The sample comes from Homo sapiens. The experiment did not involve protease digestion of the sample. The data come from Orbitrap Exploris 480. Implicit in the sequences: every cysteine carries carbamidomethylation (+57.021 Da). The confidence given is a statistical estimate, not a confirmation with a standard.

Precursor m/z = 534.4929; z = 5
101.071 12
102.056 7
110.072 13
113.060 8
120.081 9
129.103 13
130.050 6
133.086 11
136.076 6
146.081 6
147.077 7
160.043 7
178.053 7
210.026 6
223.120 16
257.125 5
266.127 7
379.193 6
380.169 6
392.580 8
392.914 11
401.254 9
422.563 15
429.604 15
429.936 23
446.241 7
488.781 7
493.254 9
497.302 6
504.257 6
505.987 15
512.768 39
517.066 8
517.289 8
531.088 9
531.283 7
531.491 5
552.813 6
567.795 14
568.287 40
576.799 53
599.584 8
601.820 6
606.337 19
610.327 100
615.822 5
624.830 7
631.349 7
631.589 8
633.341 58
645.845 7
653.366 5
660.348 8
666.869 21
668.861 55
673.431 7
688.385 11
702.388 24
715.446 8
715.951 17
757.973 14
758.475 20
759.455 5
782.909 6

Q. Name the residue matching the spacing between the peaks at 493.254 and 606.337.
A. Between the peaks lies a gap of 113.083, matching leucine or isoleucine (L/I), for which the residue mass is 113.084.

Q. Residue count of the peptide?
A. Its length is 23 residues.

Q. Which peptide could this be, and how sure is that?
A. HQNLLKELQDLALQGAKERAHQQ [firm]

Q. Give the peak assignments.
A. 610.33: b10++, 633.34: y11++, 668.86: y12++, 576.80: y10++, 568.29: y10-NH3++, 512.77: y9++, 702.39: b12++, 666.87: b11++, 606.34: b5, 422.56: y11+++, 567.80: y10-H2O++, 110.07: imm(H), 101.07: imm(Q), 493.25: b4, 531.09: precursor-NH3^5, 660.35: y12-NH3++, 147.08: y1, 624.83: y11-NH3++, 488.78: b8++, 102.06: imm(E), 446.24: y12+++, 266.13: b2, 552.81: b9++, 782.91: y14++, 504.26: y9-NH3++, 380.17: b3, 130.05: y1-NH3, 257.13: y2-H2O

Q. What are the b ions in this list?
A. b2, b3, b4, b5, b8, b9, b10, b11 and b12.

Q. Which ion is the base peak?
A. The ion observed at m/z 610.327 is b10++. It represents the first 10 residues (HQNLLKELQD), charge 2+.

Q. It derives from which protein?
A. Chromogranin-A (CHGA, P10645), residues 72 to 94.

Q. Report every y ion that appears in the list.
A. y1, y9, y10, y11, y12 and y14.